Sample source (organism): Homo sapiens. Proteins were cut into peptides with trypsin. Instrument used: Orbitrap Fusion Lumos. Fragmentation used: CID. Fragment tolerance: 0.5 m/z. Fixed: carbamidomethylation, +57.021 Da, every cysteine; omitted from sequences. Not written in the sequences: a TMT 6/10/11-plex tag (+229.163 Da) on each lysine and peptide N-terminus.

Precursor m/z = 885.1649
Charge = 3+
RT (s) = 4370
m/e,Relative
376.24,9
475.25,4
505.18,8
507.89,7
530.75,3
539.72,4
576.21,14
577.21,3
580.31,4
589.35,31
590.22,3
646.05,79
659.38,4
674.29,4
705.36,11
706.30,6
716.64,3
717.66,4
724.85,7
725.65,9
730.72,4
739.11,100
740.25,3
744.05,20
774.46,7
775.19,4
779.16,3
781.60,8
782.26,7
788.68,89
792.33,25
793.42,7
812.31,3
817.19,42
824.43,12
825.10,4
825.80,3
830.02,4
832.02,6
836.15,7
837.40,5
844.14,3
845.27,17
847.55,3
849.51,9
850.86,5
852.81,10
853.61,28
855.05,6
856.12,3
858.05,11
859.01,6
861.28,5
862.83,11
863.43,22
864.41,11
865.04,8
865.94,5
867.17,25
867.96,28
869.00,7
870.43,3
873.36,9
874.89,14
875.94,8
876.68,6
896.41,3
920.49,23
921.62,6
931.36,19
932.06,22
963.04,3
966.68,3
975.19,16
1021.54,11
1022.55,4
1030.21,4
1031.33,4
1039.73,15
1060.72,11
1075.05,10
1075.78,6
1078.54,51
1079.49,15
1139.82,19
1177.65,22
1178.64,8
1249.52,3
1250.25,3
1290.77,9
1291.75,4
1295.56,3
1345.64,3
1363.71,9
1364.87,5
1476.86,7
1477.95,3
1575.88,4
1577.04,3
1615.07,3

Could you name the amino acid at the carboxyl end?
Lysine [K].

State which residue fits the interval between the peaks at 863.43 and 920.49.
The spacing comes out at 57.06. That corresponds to glycine (G), residue mass 57.02.

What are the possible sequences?
KTPSAAYLWVGTGASEAEK, 99%

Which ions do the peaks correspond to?
376.24: y1; 507.89: b6^2; 539.72: y9^2; 576.21: y3; 577.21: y3 isotope; 589.35: y10^2 or b7^2; 646.05: b8^2; 705.36: y4; 706.30: y4 isotope; 739.11: y12^2 or b9^2; 774.46: y5-H2O; 788.68: b10^2; 792.33: y5; 793.42: y5 isotope; 817.19: b11^2; 863.43: y6; 864.41: y6 isotope; 867.96: b12^2; 920.49: y7; 921.62: y7 isotope; 931.36: b14^2; 975.19: b15^2; 1021.54: y8; 1022.55: y8 isotope; 1039.73: b16^2; 1075.05: b17^2; 1078.54: y9; 1079.49: y9 isotope; 1139.82: b18^2; 1177.65: b7 or y10; 1290.77: b8; 1291.75: b8 isotope; 1345.64: y11-H2O; 1363.71: y11; 1364.87: y11 isotope; 1575.88: b10; 1577.04: b10 isotope

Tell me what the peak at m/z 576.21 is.
What appears at m/z 576.21 is y3, namely the last 3 residues (AEK), charge 1+.

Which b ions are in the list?
b6, b8, b10, b11, b12, b14, b15, b16, b17 and b18.

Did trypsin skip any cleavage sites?
missed=1; after K1.